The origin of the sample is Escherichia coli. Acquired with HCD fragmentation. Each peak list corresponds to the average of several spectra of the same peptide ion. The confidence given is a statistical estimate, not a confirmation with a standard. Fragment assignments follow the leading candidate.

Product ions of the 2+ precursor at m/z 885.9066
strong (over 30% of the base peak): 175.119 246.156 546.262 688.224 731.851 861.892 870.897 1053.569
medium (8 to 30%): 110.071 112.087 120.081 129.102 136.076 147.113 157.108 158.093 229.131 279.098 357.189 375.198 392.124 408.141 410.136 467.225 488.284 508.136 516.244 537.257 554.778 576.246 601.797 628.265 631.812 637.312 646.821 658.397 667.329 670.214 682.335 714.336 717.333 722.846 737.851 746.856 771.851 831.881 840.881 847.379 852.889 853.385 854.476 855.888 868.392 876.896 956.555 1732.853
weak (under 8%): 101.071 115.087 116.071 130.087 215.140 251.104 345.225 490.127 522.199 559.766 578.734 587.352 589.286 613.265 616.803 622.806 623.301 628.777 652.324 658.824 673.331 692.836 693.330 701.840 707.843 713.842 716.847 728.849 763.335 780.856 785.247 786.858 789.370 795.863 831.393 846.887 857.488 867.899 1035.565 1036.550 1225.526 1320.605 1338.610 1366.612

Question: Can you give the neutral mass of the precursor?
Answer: Result 1769.799 Da; calc: (m/z − 1.00728) × 2.

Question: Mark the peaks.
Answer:
175.119: y1
246.156: y2
375.198: y3
488.284: y4
587.352: y5
857.488: y8
956.555: y9
746.856: y14(2+)
279.098: b2
157.108: y1-H2O
158.093: y1-NH3
229.131: y2-NH3
357.189: y3-H2O
1053.569: y10-NH3
737.851: y14-H2O(2+)
795.863: y15-NH3(2+)
251.104: a2
876.896: precursor-H2O(2+)
101.071: immonium Q
112.087: immonium R-NH3
136.076: immonium Y

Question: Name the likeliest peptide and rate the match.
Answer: YDEAPSNVAQAVIEAR plus a potassium ion in place of a proton (+37.956 Da), site not determined (99%)